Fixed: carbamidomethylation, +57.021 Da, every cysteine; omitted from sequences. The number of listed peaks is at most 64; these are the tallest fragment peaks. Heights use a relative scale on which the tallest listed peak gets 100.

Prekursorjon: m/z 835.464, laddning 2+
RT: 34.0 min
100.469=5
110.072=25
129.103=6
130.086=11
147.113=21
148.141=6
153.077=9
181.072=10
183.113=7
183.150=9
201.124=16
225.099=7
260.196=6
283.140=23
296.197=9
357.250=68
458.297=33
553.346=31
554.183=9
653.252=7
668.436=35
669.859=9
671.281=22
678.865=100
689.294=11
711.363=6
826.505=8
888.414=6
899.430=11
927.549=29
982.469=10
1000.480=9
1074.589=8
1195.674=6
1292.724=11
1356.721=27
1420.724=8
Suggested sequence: ISLPGQM(+15.99)TGTPITPLK, very strong, 99%
Modifications: oxidation on M7
Monoisotopic mass: 1668.9120 Da
Intensity explained: 68%
Bond coverage: 10 of 15
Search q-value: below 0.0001
From protein: Golgi reassembly-stacking protein 2 (Gorasp2, Q99JX3)
Protein's organism: Mus musculus
Neutral mass: 1668.913 Da
Fragment matches: 147.113 y1, 260.196 y2, 357.250 y3, 458.297 y4, 668.436 y6, 826.505 y8, 927.549 y9, 1074.589 y10, 1356.721 y13, 678.865 y13²⁺, 201.124 b2, 129.103 y1-H2O, 130.086 y1-NH3, 1195.674 y12-CH4SO, 1292.724 y13-CH4SO, 669.859 y13-H2O²⁺, 183.113 b2-H2O, 296.197 b3-H2O, 283.140 internal PGQ

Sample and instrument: Material from Mus musculus was analysed. Conditions of this sample: strain: NIH3T3; material: cell lysate; extract: biotinylated 20(S)-hydroxycholesterol probe pulldown. Protein digestion was performed with trypsin. Fragment ions were generated by HCD.